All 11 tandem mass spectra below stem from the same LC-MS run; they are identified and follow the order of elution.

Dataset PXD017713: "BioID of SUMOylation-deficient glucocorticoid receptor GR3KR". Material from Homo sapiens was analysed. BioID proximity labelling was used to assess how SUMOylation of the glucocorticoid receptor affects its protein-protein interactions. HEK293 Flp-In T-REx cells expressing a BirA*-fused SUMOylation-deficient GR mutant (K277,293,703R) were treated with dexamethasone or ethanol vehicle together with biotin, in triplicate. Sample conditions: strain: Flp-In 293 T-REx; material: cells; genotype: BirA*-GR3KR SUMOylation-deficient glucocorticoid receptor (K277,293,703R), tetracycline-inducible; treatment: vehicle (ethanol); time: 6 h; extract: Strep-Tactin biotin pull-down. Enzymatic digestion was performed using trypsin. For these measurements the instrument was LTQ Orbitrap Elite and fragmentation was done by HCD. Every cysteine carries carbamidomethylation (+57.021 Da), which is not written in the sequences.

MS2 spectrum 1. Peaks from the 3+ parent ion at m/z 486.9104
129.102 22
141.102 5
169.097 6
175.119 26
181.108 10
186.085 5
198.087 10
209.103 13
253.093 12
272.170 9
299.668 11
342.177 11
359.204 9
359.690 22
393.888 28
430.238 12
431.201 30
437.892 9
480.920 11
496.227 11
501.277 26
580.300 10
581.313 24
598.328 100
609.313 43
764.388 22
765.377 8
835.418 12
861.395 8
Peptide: RHDSLHDPAAPSR
Confidence: very strong, 99%
Runners-up: -
Elemental formula: C60H95N23O20; Monoisotopic mass: 1457.7124 Da; Bond coverage: 7 of 12; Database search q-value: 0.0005; Protein: Ankyrin repeat and SAM domain-containing protein 1A (ANKS1A, Q92625); Residues: 884-896; Organism: Homo sapiens; Neutral mass: 1457.709 Da
Peak labels:
141.102 → internal PA-CO
169.097 → internal PA
175.119 → y1+
253.093 → internal HD
299.668 → y6++
342.177 → y3-NH3+
359.204 → y3+
430.238 → y4+
431.201 → b7++
496.227 → b4+
501.277 → y5+
581.313 → a5+
598.328 → y6+
609.313 → b5+
861.395 → b7+

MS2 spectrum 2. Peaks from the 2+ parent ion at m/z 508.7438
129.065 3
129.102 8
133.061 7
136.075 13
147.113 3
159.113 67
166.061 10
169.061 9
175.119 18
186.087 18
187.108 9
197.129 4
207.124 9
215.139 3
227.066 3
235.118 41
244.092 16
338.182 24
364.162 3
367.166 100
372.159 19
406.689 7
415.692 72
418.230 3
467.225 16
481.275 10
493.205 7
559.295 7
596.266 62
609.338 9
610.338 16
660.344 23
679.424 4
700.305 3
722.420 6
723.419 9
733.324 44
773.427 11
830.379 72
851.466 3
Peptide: SVPHEEYR
Confidence: very strong, 99%
Runners-up: -
Elemental formula: C44H65N13O15; Monoisotopic mass: 1015.4723 Da; Bond coverage: 6 of 7; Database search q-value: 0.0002; Protein: Myelin expression factor 2 (MYEF2, Q9P2K5); Residues: 311-318; Organism: Homo sapiens; Neutral mass: 1015.473 Da
Peak labels:
136.075 → imm. Y
159.113 → a2+
175.119 → y1+
187.108 → b2+
197.129 → internal VP
207.124 → internal PH-CO
235.118 → internal PH
338.182 → y2+
364.162 → internal PHE
367.166 → y5++
406.689 → y6-H2O++
415.692 → y6++
467.225 → y3+
493.205 → internal PHEE
596.266 → y4+
733.324 → y5+
830.379 → y6+

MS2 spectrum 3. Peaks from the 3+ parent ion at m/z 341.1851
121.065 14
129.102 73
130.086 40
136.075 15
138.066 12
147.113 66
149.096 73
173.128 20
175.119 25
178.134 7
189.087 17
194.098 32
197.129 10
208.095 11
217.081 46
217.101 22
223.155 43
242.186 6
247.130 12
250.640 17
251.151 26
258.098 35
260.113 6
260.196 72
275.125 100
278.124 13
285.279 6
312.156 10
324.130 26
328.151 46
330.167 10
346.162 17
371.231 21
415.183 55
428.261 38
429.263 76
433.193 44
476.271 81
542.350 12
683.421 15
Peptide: HHASISELK
Confidence: very strong, 99%
Runners-up: -
Elemental formula: C44H72N14O14; Monoisotopic mass: 1020.5352 Da; Bond coverage: 6 of 8; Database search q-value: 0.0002; Protein: Protein 4.1 (EPB41, P11171); Residues: 681-689; Organism: Homo sapiens; Neutral mass: 1020.533 Da
Peak labels:
129.102 → y1-H2O+
130.086 → y1-NH3+
138.066 → b2++
147.113 → y1+
189.087 → internal SE-CO
208.095 → b4-H2O++
217.081 → internal SE
217.101 → b4++
242.186 → y2-H2O+
247.130 → a2+
260.196 → y2+
275.125 → b2+
312.156 → internal ISE-H2O
328.151 → b3-H2O+
330.167 → internal ISE
346.162 → b3+
371.231 → y3-H2O+
415.183 → b4-H2O+
433.193 → b4+
476.271 → y4+

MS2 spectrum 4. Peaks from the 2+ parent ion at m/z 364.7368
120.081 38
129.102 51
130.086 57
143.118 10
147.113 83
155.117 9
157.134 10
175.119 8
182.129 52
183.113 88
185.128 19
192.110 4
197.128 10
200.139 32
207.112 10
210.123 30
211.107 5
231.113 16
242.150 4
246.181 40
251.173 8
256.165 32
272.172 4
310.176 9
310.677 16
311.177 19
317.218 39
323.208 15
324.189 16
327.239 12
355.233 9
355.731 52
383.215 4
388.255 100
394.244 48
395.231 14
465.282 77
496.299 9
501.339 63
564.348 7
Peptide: QVIAAVK
Confidence: very strong, 99%
Runners-up: -
Elemental formula: C33H61N9O9; Monoisotopic mass: 727.4592 Da; Bond coverage: 5 of 6; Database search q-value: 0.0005; Protein: Glucocorticoid receptor (NR3C1, P04150); Residues: 570-576; Organism: Homo sapiens; Neutral mass: 727.459 Da
Peak labels:
129.102 → y1-H2O+
130.086 → y1-NH3+
147.113 → y1+
157.134 → internal IA-CO
185.128 → internal IA
200.139 → a2+
210.123 → b2-H2O+
211.107 → b2-NH3+
242.150 → internal AAV
246.181 → y2+
251.173 → y5++
256.165 → internal IAA
317.218 → y3+
323.208 → b3-H2O+
324.189 → b3-NH3+
355.233 → internal VIAA
355.731 → precursor-H2O++
388.255 → y4+
394.244 → b4-H2O+
395.231 → b4-NH3+
465.282 → b5-H2O+
501.339 → y5+
564.348 → b6-H2O+

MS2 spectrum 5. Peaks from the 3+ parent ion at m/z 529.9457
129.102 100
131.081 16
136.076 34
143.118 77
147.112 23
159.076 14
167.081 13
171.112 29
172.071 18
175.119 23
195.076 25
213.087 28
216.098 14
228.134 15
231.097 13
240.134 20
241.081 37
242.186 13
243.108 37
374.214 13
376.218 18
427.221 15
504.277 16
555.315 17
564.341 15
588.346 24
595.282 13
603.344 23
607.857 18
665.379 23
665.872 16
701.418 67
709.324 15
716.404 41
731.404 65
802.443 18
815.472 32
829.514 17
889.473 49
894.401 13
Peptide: EEDSANLKPSELKK
Confidence: strong, 90%
Runners-up: -
Elemental formula: C67H114N18O26; Monoisotopic mass: 1586.8152 Da; Bond coverage: 5 of 13; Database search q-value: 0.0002; Protein: CD2-associated protein (CD2AP, Q9Y5K6); Residues: 524-537; Organism: Homo sapiens; Neutral mass: 1586.815 Da
Peak labels:
129.102 → y1-H2O+
147.112 → y1+
231.097 → a2+
241.081 → b2-H2O+
564.341 → y10++
607.857 → y11++
701.418 → y6+
829.514 → y7+

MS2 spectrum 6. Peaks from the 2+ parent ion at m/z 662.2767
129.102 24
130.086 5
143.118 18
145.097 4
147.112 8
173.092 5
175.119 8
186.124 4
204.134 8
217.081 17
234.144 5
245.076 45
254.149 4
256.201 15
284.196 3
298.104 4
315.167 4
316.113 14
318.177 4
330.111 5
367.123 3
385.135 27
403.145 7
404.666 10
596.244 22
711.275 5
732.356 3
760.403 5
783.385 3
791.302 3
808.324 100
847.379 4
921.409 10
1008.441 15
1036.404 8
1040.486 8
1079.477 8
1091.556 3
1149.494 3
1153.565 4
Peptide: DEASLPDCSSSR
Confidence: very strong, 99%
Runners-up: -
Elemental formula: C50H82N16O24S; Monoisotopic mass: 1322.5409 Da; Bond coverage: 7 of 11; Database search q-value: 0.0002; Protein: Myocardin-related transcription factor B (MRTFB, Q9ULH7); Residues: 629-640; Organism: Homo sapiens; Neutral mass: 1322.539 Da
Peak labels:
175.119 → y1+
217.081 → a2+
245.076 → b2+
298.104 → b3-H2O+
316.113 → b3+
385.135 → b4-H2O+
403.145 → b4+
404.666 → y7++
596.244 → y5+
711.275 → y6+
791.302 → y7-NH3+
808.324 → y7+
921.409 → y8+
1008.441 → y9+
1079.477 → y10+

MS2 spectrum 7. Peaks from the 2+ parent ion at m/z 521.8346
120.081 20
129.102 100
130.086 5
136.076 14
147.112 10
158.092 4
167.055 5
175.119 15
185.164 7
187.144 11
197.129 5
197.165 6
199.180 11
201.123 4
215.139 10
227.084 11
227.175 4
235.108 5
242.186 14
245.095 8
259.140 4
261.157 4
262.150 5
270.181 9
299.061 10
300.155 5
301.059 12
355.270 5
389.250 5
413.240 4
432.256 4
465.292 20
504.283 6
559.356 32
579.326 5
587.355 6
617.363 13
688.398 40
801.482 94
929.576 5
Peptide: IKLEGIITR
Confidence: very strong, 99%
Runners-up: -
Elemental formula: C47H87N13O13; Monoisotopic mass: 1041.6546 Da; Bond coverage: 6 of 8; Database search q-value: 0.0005; Protein: Structural maintenance of chromosomes protein 3 (SMC3, Q9UQE7); Residues: 819-827; Organism: Homo sapiens; Neutral mass: 1041.655 Da
Peak labels:
158.092 → y1-NH3+
175.119 → y1+
187.144 → internal IT-CO
197.129 → internal IT-H2O
199.180 → internal II-CO
215.139 → internal IT
227.175 → internal II
242.186 → b2+
259.140 → y2-NH3+
300.155 → internal LEG
355.270 → b3+
389.250 → y3+
413.240 → internal LEGI
465.292 → y8++
559.356 → y5+
688.398 → y6+
801.482 → y7+
929.576 → y8+

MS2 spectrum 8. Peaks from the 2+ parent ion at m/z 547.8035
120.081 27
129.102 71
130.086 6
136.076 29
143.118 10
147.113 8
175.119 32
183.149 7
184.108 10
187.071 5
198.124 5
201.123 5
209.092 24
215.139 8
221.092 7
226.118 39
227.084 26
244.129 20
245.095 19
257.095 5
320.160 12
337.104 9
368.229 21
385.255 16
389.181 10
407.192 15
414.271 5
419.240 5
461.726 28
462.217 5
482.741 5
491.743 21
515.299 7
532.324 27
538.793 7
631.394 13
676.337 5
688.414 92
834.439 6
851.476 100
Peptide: DKYGVFPLR
Confidence: very strong, 99%
Runners-up: -
Elemental formula: C52H79N13O13; Monoisotopic mass: 1093.5920 Da; Bond coverage: 6 of 8; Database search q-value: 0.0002; Protein: DNA topoisomerase 2-alpha (TOP2A, P11388); Residues: 479-487; Organism: Homo sapiens; Neutral mass: 1093.592 Da
Peak labels:
120.081 → imm. F
136.076 → imm. Y
175.119 → y1+
221.092 → internal YG
226.118 → b2-H2O+
244.129 → b2+
320.160 → internal YGV
368.229 → y3-NH3+
385.255 → y3+
389.181 → b3-H2O+
407.192 → b3+
515.299 → y4-NH3+
532.324 → y4+
538.793 → precursor-H2O++
631.394 → y5+
688.414 → y6+
851.476 → y7+

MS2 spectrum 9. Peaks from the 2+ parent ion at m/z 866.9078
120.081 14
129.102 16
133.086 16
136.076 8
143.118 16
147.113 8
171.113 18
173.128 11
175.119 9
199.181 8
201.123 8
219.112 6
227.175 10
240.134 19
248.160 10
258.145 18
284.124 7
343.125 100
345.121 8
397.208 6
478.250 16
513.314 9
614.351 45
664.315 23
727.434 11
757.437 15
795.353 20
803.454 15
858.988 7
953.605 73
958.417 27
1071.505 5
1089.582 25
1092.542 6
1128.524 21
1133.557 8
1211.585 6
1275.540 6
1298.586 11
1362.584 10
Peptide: AVSLSM(ox)GLYMGETETK
Confidence: very strong, 99%
Runners-up: -
Elemental formula: C73H121N17O27S2; Monoisotopic mass: 1731.8059 Da; Bond coverage: 11 of 15; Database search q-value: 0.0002; Protein: Glucocorticoid receptor (NR3C1, P04150); Residues: 81-96; Organism: Homo sapiens; Neutral mass: 1731.801 Da
Peak labels:
129.102 → y1-H2O+
136.076 → imm. Y
143.118 → a2+
147.113 → y1+
171.113 → b2+
240.134 → b3-H2O+
248.160 → y2+
258.145 → b3+
478.250 → y4+
664.315 → y6+
795.353 → y7+
958.417 → y8+
1071.505 → y9+
1128.524 → y10+
1298.586 → y12-CH4SO+
1362.584 → y12+

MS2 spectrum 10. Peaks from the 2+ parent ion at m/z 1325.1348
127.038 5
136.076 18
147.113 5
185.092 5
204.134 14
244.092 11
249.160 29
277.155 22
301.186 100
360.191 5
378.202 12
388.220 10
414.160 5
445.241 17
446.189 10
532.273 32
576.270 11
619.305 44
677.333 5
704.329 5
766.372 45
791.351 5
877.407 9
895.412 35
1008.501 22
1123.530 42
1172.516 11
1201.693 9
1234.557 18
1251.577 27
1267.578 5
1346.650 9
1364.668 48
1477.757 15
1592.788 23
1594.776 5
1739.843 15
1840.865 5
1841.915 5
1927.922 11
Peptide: LYTTDQSTFDILQDLEFSSGSPGK
Confidence: very strong, 99%
Runners-up: -
Elemental formula: C117H177N27O43; Monoisotopic mass: 2648.2494 Da; Bond coverage: 19 of 23; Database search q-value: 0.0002; Protein: Glucocorticoid receptor (NR3C1, P04150); Residues: 183-206; Organism: Homo sapiens; Neutral mass: 2648.255 Da
Peak labels:
136.076 → imm. Y
147.113 → y1+
185.092 → internal SP
204.134 → y2+
244.092 → internal DQ
249.160 → a2+
277.155 → b2+
301.186 → y3+
360.191 → b3-H2O+
378.202 → b3+
388.220 → y4+
445.241 → y5+
446.189 → internal TTDQ
532.273 → y6+
576.270 → b5-H2O+
619.305 → y7+
704.329 → b6-H2O+
766.372 → y8+
791.351 → b7-H2O+
877.407 → y9-H2O+
895.412 → y9+
1008.501 → y10+
1123.530 → y11+
1172.516 → b10+
1234.557 → y12-NH3+
1251.577 → y12+
1267.578 → b11-H2O+
1346.650 → y13-H2O+
1364.668 → y13+
1477.757 → y14+
1592.788 → y15+
1739.843 → y16+
1927.922 → y18+

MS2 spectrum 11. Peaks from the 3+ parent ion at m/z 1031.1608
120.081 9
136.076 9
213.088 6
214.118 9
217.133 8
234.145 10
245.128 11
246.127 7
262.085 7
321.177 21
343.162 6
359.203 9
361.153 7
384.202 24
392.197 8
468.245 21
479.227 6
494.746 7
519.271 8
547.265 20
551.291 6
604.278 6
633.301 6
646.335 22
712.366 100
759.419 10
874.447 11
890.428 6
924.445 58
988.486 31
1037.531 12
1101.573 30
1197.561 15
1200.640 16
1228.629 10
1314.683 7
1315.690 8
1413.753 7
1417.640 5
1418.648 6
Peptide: VFHYVLDNLVNVM(ox)NGYCLPDPFFSSK
Confidence: very strong, 99%
Runners-up: -
Elemental formula: C143H207N33O40S2; Monoisotopic mass: 3090.4620 Da; Bond coverage: 18 of 25; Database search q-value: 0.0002; Protein: Acetyl-CoA carboxylase 1 (ACACA, Q13085); Residues: 852-877; Organism: Homo sapiens; Neutral mass: 3090.461 Da
Peak labels:
120.081 → imm. F
136.076 → imm. Y
213.088 → internal PD
214.118 → internal VN
217.133 → internal PF-CO
234.145 → y2+
245.128 → internal PF
262.085 → internal M(ox)N
321.177 → y3+
343.162 → internal LDN
361.153 → internal NVM(ox)
384.202 → b3+
392.197 → internal PFF
468.245 → y4+
479.227 → internal PFFS
494.746 → b8++
519.271 → y9++
547.265 → b4+
551.291 → b9++
604.278 → internal PDPFF
646.335 → b5+
712.366 → y6+
759.419 → b6+
874.447 → b7+
924.445 → y8+
988.486 → b8+
1037.531 → y9+
1101.573 → b9+
1197.561 → y10+
1200.640 → b10+
1314.683 → b11+
1315.690 → b11+ 13C
1413.753 → b12+
1417.640 → y12+
1418.648 → y12+ 13C